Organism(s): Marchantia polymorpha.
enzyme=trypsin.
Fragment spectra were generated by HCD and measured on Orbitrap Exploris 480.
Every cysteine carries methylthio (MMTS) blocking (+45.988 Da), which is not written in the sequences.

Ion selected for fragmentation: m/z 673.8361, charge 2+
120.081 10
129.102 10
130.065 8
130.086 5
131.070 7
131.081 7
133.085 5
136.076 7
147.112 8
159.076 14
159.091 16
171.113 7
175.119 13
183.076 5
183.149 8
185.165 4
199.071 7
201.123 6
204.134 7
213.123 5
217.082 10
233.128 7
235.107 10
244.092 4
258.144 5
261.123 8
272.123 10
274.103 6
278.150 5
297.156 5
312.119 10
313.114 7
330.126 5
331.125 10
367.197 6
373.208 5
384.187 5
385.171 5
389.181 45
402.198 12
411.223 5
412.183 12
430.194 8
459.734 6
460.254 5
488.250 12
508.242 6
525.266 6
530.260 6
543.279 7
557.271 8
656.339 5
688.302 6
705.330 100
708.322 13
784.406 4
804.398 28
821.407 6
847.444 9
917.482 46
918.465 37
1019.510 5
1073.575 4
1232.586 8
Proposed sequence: SADGVLVPGGFGDR (confident)
Modified residues: none
Molecular formula: C58H91N17O20
Intensity explained: 45%
Backbone bonds with an ion: 7 of 13
Stretches of unproven order: S1-A2, P8-D13
Fragment matches:
immonium F 120.081
a2 131.081
b2 159.076
y1 175.119
internal-ADG 244.092
internal-DGV 272.123
b3 274.103
b4-H2O 313.114
b4 331.125
a5 402.198
b5-H2O 412.183
b5 430.194
b6-H2O 525.266
b6 543.279
y7-NH3 688.302
y7 705.330
y8 804.398
y9 917.482
y11 1073.575